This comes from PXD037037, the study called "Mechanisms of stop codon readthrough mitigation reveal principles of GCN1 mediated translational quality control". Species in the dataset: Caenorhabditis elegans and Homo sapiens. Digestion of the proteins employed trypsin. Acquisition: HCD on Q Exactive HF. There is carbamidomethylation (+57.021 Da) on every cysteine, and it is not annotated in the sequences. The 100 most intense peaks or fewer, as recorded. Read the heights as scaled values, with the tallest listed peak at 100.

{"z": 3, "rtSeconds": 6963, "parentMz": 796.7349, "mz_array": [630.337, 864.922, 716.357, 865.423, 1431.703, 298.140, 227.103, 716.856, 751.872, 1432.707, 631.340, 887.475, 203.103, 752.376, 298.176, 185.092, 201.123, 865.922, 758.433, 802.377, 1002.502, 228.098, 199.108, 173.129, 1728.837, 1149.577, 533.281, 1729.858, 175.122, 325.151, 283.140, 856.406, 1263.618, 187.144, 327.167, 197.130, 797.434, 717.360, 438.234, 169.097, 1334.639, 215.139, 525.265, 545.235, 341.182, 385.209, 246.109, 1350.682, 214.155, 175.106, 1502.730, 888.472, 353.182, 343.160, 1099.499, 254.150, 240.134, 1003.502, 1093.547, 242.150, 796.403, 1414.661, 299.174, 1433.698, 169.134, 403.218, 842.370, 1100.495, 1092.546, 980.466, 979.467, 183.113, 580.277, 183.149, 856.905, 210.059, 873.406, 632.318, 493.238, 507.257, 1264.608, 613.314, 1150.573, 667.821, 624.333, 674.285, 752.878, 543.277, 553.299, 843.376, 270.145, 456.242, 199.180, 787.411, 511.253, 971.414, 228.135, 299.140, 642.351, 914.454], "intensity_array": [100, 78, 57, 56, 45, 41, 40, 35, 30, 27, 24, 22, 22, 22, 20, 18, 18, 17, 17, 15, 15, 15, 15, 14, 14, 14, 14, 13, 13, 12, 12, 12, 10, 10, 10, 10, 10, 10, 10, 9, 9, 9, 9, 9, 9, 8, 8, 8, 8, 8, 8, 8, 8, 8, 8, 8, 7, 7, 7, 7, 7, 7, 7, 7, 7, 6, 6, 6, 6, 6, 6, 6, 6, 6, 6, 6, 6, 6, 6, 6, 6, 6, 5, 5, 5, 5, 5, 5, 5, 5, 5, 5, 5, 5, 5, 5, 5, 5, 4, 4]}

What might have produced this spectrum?
1. TTISASVPEAPANFDEKPPFNR 0.99

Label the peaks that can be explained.
169.097: int(AP), 169.134: int(VP-CO), 173.129: int(IS-CO), 175.106: a2, 175.122: y1, 183.113: int(IS-H2O), 185.092: b2-H2O, 187.144: int(TI-CO), 197.130: int(VP), 199.108: int(PE-CO), 201.123: int(IS), 203.103: b2, 215.139: int(TI), 227.103: int(PE), 228.098: int(SAS-H2O), 240.134: int(APA), 246.109: int(SAS), 283.140: int(PAN), 298.140: int(PEA), 298.176: b3-H2O, 299.140: int(PEA) 13C, 385.209: b4-H2O, 403.218: b4, 456.242: b5-H2O, 493.238: y8-NH3^2+, 533.281: y4, 543.277: b6-H2O, 545.235: int(PANFD), 580.277: int(PEAPAN), 613.314: y5-NH3, 630.337: y5, 631.340: y5 13C, 632.318: y10^2+, 642.351: b7-H2O, 667.821: y11^2+, 716.357: y12^2+, 716.856: y12^2+ 13C, 717.360: y12^2+ 13C2, 751.872: y13^2+, 752.376: y13^2+ 13C, 752.878: y13^2+ 13C2, 758.433: y6, 856.406: y15-NH3^2+, 856.905: y15-NH3^2+ 13C, 864.922: y15^2+, 865.423: y15^2+ 13C, 865.922: y15^2+ 13C2, 887.475: y7, 888.472: y7 13C, 914.454: y16^2+, 1002.502: y8, 1003.502: y8 13C, 1093.547: y20^2+, 1149.577: y9, 1150.573: y9 13C, 1263.618: y10, 1334.639: y11, 1414.661: y12-NH3, 1431.703: y12, 1432.707: y12 13C, 1433.698: y12 13C2, 1502.730: y13, 1728.837: y15

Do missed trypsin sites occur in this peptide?
No missed sites.

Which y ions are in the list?
y1, y4, y5, y6, y7, y8, y9, y10, y11, y12, y13, y15, y16 and y20.

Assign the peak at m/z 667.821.
m/z 667.821 is y11^2+: the last 11 residues (ANFDEKPPFNR), charge 2+.